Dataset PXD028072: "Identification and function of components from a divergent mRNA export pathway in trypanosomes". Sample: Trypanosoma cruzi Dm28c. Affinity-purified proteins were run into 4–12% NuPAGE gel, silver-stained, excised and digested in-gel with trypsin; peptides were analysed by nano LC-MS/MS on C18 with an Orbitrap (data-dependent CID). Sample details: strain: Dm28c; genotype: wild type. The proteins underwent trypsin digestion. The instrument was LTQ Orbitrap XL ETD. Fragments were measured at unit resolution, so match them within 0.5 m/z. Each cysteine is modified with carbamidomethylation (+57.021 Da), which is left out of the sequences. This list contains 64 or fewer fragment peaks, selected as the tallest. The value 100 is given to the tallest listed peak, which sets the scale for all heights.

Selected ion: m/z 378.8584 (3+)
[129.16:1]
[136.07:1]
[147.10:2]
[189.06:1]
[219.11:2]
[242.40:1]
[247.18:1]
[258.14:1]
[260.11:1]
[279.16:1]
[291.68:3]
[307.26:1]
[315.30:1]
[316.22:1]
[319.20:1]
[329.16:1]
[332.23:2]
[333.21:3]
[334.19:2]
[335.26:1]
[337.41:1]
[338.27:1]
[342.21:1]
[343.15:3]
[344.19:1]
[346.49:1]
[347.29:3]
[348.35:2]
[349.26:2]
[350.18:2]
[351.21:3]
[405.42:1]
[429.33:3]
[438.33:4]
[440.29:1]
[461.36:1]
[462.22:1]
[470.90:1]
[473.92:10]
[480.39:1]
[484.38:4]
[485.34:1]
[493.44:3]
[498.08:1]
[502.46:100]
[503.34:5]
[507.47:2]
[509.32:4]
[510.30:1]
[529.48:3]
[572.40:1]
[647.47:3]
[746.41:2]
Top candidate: MGAEVYHSLK
Confidence: almost certain
Modifications: none | Chemical formula: C50H79N13O15S | Theoretical neutral mass: 1133.5539 Da | Matched intensity: 61% | Backbone bonds with an ion: 5 of 9 | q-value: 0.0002 | Protein match: phosphopyruvate hydratase (TCDM_04067, V5BRU1) | Residues: 182-191 | Taxon: Trypanosoma cruzi
Matched peaks:
347.29 y3
484.38 y4
647.47 y5
473.92 y8++
502.46 y9++
493.44 y9-H2O++
485.34 y4 isotope